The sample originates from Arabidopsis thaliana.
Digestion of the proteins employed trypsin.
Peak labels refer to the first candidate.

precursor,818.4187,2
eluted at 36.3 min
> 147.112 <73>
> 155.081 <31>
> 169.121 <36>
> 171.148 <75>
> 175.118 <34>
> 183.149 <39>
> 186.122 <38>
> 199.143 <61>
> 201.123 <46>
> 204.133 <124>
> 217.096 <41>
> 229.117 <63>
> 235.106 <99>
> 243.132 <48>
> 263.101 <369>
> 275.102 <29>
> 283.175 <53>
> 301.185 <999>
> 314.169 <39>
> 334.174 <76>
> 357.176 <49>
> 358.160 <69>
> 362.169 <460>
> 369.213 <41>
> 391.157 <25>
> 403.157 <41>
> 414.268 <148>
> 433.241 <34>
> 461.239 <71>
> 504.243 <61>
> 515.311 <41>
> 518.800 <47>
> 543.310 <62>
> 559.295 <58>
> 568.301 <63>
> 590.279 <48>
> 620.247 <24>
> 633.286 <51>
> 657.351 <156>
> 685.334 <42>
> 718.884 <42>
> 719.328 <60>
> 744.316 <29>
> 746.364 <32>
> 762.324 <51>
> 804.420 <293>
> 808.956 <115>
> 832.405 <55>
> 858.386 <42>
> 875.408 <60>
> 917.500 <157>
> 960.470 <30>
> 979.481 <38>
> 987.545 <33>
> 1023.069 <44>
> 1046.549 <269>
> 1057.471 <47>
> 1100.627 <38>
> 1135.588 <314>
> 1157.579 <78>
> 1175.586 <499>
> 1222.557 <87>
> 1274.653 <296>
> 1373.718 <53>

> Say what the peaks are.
{"y3": 301.185, "y10": 1175.586, "b3": 362.169, "b2": 263.101, "y11": 1274.653, "y7": 804.420, "y9": 1046.549, "y8": 917.500, "y6": 657.351, "y4": 414.268, "y2": 204.133, "a2": 235.106, "b10": 1222.557, "y10-H2O": 1157.579, "a3": 334.174, "int. VV-CO": 171.148, "y1": 147.112, "b4": 461.239, "int. VEE": 358.160, "int. VE": 229.117, "y5": 543.310, "int. ELFN": 504.243, "int. VV": 199.143, "b6": 719.328, "b7": 832.405, "y12": 1373.718, "y3-H2O": 283.175, "int. NEL": 357.176, "int. EL": 243.132, "b5": 590.279, "int. VE-CO": 201.123, "int. DVV": 314.169, "b8": 979.481, "y2-H2O": 186.122, "a4": 433.241, "int. PG": 155.081, "int. FNE": 391.157}

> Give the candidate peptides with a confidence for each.
FDVVEELFNELPGK
Assignment confidence: near certain, 99%

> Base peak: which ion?
The ion y3 accounts for m/z 301.185: the last 3 residues (PGK), charge 1+.

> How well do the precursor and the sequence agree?
Taking 818.4169 as the calculated m/z, the error equals +2.2 ppm.